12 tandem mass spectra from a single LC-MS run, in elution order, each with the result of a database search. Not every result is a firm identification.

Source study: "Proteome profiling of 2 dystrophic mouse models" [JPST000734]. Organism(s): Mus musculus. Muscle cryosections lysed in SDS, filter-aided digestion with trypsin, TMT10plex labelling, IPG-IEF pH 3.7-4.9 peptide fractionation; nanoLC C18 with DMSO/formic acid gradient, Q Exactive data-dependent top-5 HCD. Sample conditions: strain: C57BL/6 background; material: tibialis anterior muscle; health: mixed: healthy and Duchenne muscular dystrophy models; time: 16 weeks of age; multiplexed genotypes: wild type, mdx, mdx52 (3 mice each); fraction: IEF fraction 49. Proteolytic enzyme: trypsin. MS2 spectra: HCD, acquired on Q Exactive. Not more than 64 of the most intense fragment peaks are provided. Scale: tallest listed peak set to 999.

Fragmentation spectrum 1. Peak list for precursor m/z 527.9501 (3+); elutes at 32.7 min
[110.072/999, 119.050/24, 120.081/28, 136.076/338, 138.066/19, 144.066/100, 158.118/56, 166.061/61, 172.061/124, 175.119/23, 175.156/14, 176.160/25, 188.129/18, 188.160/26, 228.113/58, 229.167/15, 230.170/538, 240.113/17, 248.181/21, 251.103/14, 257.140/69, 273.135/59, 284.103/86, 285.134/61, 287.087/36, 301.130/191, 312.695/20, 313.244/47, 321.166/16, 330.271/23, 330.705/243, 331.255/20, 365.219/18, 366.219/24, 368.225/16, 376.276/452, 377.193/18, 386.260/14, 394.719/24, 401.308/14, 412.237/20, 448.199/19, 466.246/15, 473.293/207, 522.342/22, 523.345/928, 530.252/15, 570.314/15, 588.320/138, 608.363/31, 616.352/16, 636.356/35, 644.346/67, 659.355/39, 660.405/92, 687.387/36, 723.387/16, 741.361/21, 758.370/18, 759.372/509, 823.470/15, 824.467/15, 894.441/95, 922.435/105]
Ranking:
* [TMT6plex]-ADK[Succinyl]DYHFK[TMT6plex]: highly likely
Matched intensity: 76% | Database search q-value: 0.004 | Protein match: Nucleophosmin (Npm1, Q61937) | Protein's organism: Mus musculus | Precursor neutral mass: 1580.828 Da
Peak labels:
110.072 → imm. H
523.345 → y2
230.170 → whole tag
759.372 → b4
376.276 → y1
136.076 → imm. Y
330.705 → y3^2
301.130 → YH internal
922.435 → b5
894.441 → a5
660.405 → y3
257.140 → HF-CO internal
644.346 → b3
285.134 → HF internal
273.135 → YH-CO internal
120.081 → imm. F
741.361 → b4-H2O
412.237 → y4^2
448.199 → YHF internal
616.352 → a3
530.252 → b6^2
824.467 → y4 isotope
823.470 → y4

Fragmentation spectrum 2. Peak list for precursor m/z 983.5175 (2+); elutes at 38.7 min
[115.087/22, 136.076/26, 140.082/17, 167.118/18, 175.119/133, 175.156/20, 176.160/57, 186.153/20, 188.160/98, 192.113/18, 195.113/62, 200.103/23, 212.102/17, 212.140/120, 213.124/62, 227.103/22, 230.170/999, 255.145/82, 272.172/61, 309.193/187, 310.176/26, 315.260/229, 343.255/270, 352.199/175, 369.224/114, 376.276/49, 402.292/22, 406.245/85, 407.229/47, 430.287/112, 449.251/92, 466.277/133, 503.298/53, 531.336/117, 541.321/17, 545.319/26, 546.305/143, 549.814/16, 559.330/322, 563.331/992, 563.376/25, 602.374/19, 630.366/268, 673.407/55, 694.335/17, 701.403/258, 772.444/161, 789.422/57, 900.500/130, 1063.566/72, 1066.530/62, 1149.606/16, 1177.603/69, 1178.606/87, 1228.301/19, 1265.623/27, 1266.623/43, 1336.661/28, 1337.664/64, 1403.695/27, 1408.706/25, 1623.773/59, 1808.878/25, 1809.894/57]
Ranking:
* [TMT6plex]-ISEAAAQYNPEPPPPR: almost certain
Matched intensity: 82% | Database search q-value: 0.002 | Protein match: Calpain small subunit 1 (Capns1, O88456) | Protein's organism: Mus musculus | Precursor neutral mass: 1965.020 Da
Peak labels:
230.170 → whole tag
563.331 → y5
559.330 → b3
343.255 → b1
630.366 → b4
701.403 → b5
315.260 → a1
352.199 → y3-NH3
772.444 → b6
546.305 → y5-NH3
175.119 → y1
466.277 → y4
900.500 → b7
531.336 → a3
369.224 → y3
430.287 → b2
449.251 → y4-NH3
1178.606 → b9 isotope
255.145 → y2-NH3
1063.566 → b8
1177.603 → b9
195.113 → PP internal
1066.530 → y9
272.172 → y2
1623.773 → y15
789.422 → y7
673.407 → a5
1336.661 → y12
1403.695 → b11
1265.623 → y11
136.076 → imm. Y
200.103 → AQ internal
227.103 → PE internal
402.292 → a2
602.374 → a4
167.118 → PP-CO internal
541.321 → b3-H2O
212.102 → NP internal
1149.606 → a9

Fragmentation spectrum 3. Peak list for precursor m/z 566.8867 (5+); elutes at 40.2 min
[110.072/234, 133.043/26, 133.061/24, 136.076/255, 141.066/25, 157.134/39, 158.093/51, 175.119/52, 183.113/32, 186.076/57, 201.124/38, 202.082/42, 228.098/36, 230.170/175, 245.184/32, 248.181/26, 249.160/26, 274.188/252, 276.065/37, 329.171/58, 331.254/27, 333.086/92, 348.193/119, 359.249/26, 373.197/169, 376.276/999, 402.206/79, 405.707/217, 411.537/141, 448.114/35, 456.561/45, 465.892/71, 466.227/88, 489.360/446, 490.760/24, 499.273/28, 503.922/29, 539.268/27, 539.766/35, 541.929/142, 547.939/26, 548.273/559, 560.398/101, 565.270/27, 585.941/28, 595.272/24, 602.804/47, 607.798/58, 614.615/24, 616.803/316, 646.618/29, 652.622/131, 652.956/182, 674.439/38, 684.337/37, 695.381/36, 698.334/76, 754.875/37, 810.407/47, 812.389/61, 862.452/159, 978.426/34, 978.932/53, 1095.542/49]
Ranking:
* [TMT6plex]-RGHDDLGDHYLDC[Carbamidomethyl]GDLSNALK[TMT6plex] with an M+1 precursor: almost certain
Matched intensity: 79% | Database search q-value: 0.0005 | Protein match: COP9 signalosome complex subunit 1 (Gps1, Q99LD4) | Protein's organism: Mus musculus | Precursor neutral mass: 2829.397 Da (M+1 peak)
Peak labels:
376.276 → y1
548.273 → b8^2
489.360 → y2
616.803 → b9^2
136.076 → imm. Y
110.072 → imm. H
405.707 → b5^2
652.956 → b15^3 isotope
230.170 → whole tag
541.929 → b12^3
411.537 → b9^3
652.622 → b15^3
348.193 → b4^2
560.398 → y3
333.086 → DC[Carbamidomethyl]G internal
466.227 → b10^3 isotope
698.334 → b10^2
465.892 → b10^3
812.389 → b12^2
607.798 → b9-H2O^2
978.932 → b15^2 isotope
1095.542 → b8
810.407 → b5
202.082 → SN internal
201.124 → LS internal
674.439 → y4
754.875 → b11^2
276.065 → DC[Carbamidomethyl] internal
695.381 → b4
539.766 → b8-H2O^2 isotope
448.114 → DC[Carbamidomethyl]GD internal
978.426 → b15^2
183.113 → LS-H2O internal
245.184 → y2^2
539.268 → b8-H2O^2
133.043 → imm. C(cam)
359.249 → y1-NH3
490.760 → b7^2
595.272 → b13^3

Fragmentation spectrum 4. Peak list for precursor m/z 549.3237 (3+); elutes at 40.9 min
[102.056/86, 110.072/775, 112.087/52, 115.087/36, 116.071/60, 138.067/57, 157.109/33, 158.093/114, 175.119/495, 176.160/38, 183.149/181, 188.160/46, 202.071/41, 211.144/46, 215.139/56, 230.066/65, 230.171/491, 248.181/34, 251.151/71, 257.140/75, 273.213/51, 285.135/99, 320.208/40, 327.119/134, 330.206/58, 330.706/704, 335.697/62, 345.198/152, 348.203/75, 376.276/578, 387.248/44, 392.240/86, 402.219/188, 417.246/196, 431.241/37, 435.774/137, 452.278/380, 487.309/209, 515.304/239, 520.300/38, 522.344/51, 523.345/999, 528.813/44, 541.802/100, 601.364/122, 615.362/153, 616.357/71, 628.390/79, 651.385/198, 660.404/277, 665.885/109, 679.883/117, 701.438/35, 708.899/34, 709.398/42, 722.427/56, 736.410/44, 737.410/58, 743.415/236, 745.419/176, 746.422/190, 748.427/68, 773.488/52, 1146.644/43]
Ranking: unassigned
Precursor neutral mass: 1644.949 Da

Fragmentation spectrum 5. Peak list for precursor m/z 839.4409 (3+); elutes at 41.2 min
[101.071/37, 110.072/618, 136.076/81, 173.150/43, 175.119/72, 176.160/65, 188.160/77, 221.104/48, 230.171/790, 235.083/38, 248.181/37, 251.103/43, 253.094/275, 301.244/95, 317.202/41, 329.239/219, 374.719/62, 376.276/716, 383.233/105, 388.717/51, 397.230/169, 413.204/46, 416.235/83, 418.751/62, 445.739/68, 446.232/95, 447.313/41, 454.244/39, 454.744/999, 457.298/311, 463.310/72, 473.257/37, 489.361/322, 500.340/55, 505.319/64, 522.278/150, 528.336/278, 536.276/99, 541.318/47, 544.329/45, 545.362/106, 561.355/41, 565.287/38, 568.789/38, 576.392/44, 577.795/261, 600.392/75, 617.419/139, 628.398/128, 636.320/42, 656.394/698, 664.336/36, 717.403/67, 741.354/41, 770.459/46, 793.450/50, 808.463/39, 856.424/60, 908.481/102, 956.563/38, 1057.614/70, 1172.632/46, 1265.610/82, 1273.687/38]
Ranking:
* [TMT6plex]-VQAQHDYTATDTD[Dehydrated]ELQLK[TMT6plex]: more likely than not
* [TMT6plex]-VQAQHDYTATDTDE[Dehydrated]LQLK[TMT6plex]: less likely
Too few site-determining ions to place the modification firmly.
Precursor neutral mass: 2515.301 Da
Peak labels, assuming the first:
454.744 → b6^2
230.171 → whole tag
376.276 → y1
656.394 → b4
110.072 → imm. H
489.361 → y2
457.298 → b2
528.336 → b3
253.094 → HD internal
577.795 → b8-H2O^2
329.239 → b1
397.230 → b5^2
617.419 → y3
628.398 → a4
908.481 → b6
536.276 → b7^2
301.244 → a1
446.232 → b6-NH3^2
136.076 → imm. Y
600.392 → y3-NH3
1057.614 → y7
445.739 → b6-H2O^2
500.340 → a3
388.717 → b5-NH3^2
793.450 → b5
1172.632 → y8
1273.687 → y9
956.563 → y6
101.071 → imm. Q

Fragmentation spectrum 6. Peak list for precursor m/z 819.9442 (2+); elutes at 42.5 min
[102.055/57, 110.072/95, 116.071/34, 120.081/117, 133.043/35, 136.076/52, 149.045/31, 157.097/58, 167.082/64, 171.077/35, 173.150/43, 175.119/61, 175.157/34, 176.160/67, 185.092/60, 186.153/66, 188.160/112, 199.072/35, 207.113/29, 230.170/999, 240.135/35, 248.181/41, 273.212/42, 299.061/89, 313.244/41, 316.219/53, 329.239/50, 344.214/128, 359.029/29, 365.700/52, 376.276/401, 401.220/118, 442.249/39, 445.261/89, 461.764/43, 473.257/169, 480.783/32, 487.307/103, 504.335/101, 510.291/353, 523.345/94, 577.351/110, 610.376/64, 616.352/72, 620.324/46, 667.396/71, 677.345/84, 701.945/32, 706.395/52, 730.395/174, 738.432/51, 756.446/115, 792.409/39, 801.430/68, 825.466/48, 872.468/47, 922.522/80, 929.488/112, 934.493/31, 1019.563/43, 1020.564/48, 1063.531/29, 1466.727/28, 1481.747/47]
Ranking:
* [TMT6plex]-NEFGE[Methyl]LESNK[TMT6plex]: highly likely
Matched intensity: 42% | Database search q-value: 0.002 | Protein match: Protein-glutamine gamma-glutamyltransferase 2 (Tgm2, P21981) | Protein's organism: Mus musculus | Precursor neutral mass: 1637.874 Da
Peak labels:
230.170 → whole tag
376.276 → y1
473.257 → b2
344.214 → b1
120.081 → imm. F
577.351 → y3
445.261 → a2
677.345 → b4
102.055 → imm. E
316.219 → a1
706.395 → y4
1020.564 → y7 isotope
620.324 → b3
1019.563 → y7

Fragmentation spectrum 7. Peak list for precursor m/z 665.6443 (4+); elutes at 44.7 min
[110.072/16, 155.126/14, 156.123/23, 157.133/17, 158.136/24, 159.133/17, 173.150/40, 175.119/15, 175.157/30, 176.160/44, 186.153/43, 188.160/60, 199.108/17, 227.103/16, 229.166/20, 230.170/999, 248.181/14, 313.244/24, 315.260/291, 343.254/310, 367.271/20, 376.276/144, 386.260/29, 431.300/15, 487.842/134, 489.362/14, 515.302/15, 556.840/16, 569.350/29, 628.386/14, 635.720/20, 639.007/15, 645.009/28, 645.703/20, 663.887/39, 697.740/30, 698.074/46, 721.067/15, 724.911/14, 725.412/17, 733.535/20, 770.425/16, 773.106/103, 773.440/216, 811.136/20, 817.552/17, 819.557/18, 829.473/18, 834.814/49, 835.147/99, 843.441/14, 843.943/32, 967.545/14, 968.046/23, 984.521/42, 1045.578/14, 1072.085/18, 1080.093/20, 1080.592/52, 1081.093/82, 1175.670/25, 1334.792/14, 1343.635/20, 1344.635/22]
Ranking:
* [TMT6plex]-IPEGEK[TMT6plex]VDFD[Dehydrated]DIQK[TMT6plex]K[TMT6plex]: about even
* [TMT6plex]-IPEGEK[TMT6plex]VDFDD[Dehydrated]IQK[TMT6plex]K[TMT6plex]: about even
Too few site-determining ions to place the modification firmly.
Protein match: Troponin T, fast skeletal muscle (Tnnt3, Q9QZ47) | Protein's organism: Mus musculus | Precursor neutral mass: 2658.548 Da
Peak labels, assuming the first:
230.170 → whole tag
343.254 → b1
315.260 → a1
773.440 → y14^3 isotope
376.276 → y1
487.842 → y4^2
773.106 → y14^3
698.074 → y12^3 isotope
663.887 → b8^2
697.740 → y12^3
569.350 → b3
733.535 → y2
367.271 → y2^2
635.720 → y10^3
725.412 → y8^2 isotope
770.425 → PEGEK[TMT6plex] internal
556.840 → b6^2
431.300 → y3^2
843.441 → b11^2
724.911 → y8^2

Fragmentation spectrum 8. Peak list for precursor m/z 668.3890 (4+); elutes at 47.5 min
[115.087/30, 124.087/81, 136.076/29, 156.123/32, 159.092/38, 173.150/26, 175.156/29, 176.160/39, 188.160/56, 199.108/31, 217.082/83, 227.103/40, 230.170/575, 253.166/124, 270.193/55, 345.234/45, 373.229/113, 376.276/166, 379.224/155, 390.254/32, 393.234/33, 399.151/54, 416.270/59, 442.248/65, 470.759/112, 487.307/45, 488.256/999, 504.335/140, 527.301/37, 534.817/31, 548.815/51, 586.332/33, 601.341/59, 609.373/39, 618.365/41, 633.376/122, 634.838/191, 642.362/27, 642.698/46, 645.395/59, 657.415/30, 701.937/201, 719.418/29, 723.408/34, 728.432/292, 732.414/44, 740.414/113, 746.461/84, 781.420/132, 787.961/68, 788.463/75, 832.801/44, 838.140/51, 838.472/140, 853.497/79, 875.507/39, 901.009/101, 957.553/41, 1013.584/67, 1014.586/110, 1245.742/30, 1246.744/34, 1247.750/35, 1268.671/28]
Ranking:
* [TMT6plex]-E[Methyl]DLRLPEGDLGK[TMT6plex]EIEQK[TMT6plex]: highly likely
Matched intensity: 70% | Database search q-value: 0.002 | Protein match: Eukaryotic translation initiation factor 5A-1 (Eif5a, P63242) | Protein's organism: Mus musculus | Precursor neutral mass: 2669.527 Da
Peak labels:
488.256 → b2
230.170 → whole tag
728.432 → y15^3
701.937 → y8^2
634.838 → b9^2
376.276 → y1
379.224 → b4^2
504.335 → y2
633.376 → y3
373.229 → b1
740.414 → b4-NH3
901.009 → y12^2
746.461 → y4
853.497 → b5-NH3
788.463 → y10^2 isotope
787.961 → y10^2
601.341 → b3
645.395 → y7^2
270.193 → LR internal
399.151 → PEGD internal
548.815 → b7^2
642.698 → b13^3 isotope
487.307 → y2-NH3
345.234 → a1
957.553 → y13^2
227.103 → PE internal
875.507 → y5
199.108 → PE-CO internal
657.415 → LGK[TMT6plex]E internal
1268.671 → b9
642.362 → b13^3

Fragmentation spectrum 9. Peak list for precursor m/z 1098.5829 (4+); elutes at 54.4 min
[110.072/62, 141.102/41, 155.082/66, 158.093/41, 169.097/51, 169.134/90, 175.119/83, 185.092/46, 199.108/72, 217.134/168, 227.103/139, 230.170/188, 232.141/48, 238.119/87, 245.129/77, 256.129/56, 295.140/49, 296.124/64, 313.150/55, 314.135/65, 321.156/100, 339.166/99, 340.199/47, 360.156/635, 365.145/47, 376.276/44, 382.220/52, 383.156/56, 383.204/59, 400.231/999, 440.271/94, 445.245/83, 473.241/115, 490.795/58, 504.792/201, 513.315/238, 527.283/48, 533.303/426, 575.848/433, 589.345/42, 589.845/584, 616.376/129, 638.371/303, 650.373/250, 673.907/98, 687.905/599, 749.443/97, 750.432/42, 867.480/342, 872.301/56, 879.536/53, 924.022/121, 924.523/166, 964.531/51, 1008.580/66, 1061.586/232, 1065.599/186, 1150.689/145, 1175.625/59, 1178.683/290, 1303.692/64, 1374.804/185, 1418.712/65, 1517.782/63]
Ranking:
* [TMT6plex]-YK[TMT6plex]EEGIPVPFDLPESSPGTTVAVVDQNPSQVHLPAGR with an M+2 precursor: almost certain
Matched intensity: 85% | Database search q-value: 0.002 | Protein match: Myosin XVIIIb (Myo18b, E9PV66) | Protein's organism: Mus musculus | Precursor neutral mass: 4390.302 Da (M+2 peak)
Peak labels:
400.231 → y4
360.156 → PFD internal
687.905 → b8^2
589.845 → b6^2
533.303 → b5^2
867.480 → b11^2
638.371 → b7^2
1178.683 → b6
650.373 → y6
513.315 → y5
1061.586 → y10
504.792 → b4^2
230.170 → whole tag
1065.599 → b5
1374.804 → b8
217.134 → PF-CO internal
924.523 → b12^2 isotope
1150.689 → a6
227.103 → PE internal
924.022 → b12^2
473.241 → PFDL internal
749.443 → y7
440.271 → b3^2
238.119 → PGT-H2O internal
175.119 → y1
245.129 → PF internal
199.108 → PE-CO internal
155.082 → PG internal
1008.580 → b4
1418.712 → y13
314.135 → PES internal
1303.692 → y12
296.124 → PES-H2O internal
1517.782 → y14
110.072 → imm. H
1175.625 → y11
383.204 → y4-NH3
256.129 → PGT internal
313.150 → PSQ internal
879.536 → b3
382.220 → y4-H2O
169.097 → PA internal
964.531 → y9
295.140 → PSQ-H2O internal
232.141 → y2
527.283 → PGTTVA internal
185.092 → SP internal
158.093 → y1-NH3
141.102 → PA-CO internal

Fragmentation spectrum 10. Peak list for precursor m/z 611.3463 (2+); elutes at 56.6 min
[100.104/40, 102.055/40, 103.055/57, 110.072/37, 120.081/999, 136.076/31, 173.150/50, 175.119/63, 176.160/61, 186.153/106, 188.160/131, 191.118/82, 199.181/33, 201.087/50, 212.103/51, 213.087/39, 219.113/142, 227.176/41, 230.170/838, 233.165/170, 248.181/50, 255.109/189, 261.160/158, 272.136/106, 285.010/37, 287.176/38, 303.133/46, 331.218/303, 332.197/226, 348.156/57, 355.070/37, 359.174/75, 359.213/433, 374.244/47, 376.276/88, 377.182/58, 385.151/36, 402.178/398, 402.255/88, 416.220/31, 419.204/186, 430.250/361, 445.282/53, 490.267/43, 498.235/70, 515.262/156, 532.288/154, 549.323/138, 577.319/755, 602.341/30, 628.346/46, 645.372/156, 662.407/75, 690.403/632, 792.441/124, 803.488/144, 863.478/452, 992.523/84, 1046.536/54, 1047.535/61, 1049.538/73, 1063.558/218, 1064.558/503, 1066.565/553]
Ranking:
* [TMT6plex]-EAFLLFD[Dehydrated]R: highly likely
Matched intensity: 73% | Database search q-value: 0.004 | Precursor neutral mass: 1220.678 Da
Peak labels:
120.081 → imm. F
230.170 → whole tag
577.319 → b3
690.403 → b4
863.478 → y7
359.213 → b1
402.178 → y3-NH3
430.250 → b2
331.218 → a1
332.197 → AFL internal
255.109 → y2-NH3
419.204 → y3
233.165 → FL-CO internal
261.160 → FL internal
515.262 → y4-NH3
645.372 → y5
532.288 → y4
803.488 → b5
219.113 → AF internal
549.323 → a3
792.441 → y6
272.136 → y2
402.255 → a2
191.118 → AF-CO internal
662.407 → a4
175.119 → y1
445.282 → AFLL internal
374.244 → FLL internal
628.346 → y5-NH3
227.176 → LL internal
102.055 → imm. E
199.181 → LL-CO internal
602.341 → p-H2O^2

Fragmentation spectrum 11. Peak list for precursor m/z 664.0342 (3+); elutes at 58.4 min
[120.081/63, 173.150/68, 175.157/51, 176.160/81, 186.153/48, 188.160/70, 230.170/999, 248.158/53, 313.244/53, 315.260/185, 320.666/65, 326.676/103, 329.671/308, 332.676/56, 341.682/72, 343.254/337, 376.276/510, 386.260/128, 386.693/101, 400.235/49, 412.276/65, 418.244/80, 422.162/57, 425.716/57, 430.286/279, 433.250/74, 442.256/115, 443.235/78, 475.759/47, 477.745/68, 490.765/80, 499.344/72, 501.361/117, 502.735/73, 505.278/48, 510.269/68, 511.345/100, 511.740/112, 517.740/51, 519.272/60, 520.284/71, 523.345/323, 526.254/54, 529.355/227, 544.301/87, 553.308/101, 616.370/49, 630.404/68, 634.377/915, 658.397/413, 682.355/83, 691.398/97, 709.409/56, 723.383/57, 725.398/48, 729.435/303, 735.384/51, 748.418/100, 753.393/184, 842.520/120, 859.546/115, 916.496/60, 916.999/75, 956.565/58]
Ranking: not identified
Precursor neutral mass: 1989.081 Da

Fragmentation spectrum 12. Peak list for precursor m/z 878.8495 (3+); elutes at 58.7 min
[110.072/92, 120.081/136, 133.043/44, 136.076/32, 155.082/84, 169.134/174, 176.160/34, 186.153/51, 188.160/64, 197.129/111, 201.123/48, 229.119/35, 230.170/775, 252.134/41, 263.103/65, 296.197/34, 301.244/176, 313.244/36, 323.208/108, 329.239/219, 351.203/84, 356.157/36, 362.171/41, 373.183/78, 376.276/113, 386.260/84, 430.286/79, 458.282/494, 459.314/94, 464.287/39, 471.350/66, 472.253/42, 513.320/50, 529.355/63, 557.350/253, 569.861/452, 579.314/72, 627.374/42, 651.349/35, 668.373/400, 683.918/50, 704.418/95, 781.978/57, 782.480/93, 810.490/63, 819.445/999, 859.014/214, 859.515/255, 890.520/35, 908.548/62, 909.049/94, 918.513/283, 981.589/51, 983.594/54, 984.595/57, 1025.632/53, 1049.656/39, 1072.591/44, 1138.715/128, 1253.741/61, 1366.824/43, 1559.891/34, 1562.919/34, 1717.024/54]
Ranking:
* [TMT6plex]-VEVFDVPGPVLDLK[TMT6plex]PVVTN[Ammonia-loss]R: more likely than not
Precursor neutral mass: 2633.527 Da
Peak labels:
819.445 → b5
230.170 → whole tag
458.282 → b2
569.861 → y8^2
668.373 → y6
918.513 → b6
859.515 → y14^2 isotope
557.350 → b3
329.239 → b1
859.014 → y14^2
301.244 → a1
169.134 → VP-CO internal
120.081 → imm. F
1138.715 → y8
197.129 → VP internal
704.418 → b4
909.049 → y15^2 isotope
782.480 → y12^2 isotope
155.082 → PG internal
351.203 → VPGP internal
430.286 → a2
373.183 → y3
579.314 → PGPVLD internal
471.350 → LK[TMT6plex] internal
263.103 → FD internal
810.490 → y13^2
529.355 → a3
908.548 → y15^2
1253.741 → y9
781.978 → y12^2
1717.024 → y14
1025.632 → y7
513.320 → y7^2
683.918 → y10^2
201.123 → VT internal
1072.591 → b8
1366.824 → y10
627.374 → y9^2
472.253 → y4
252.134 → PGP internal
362.171 → VFD internal
464.287 → PGPVL internal
356.157 → y3-NH3
890.520 → a6
651.349 → y6-NH3
229.119 → EV internal
296.197 → PVV internal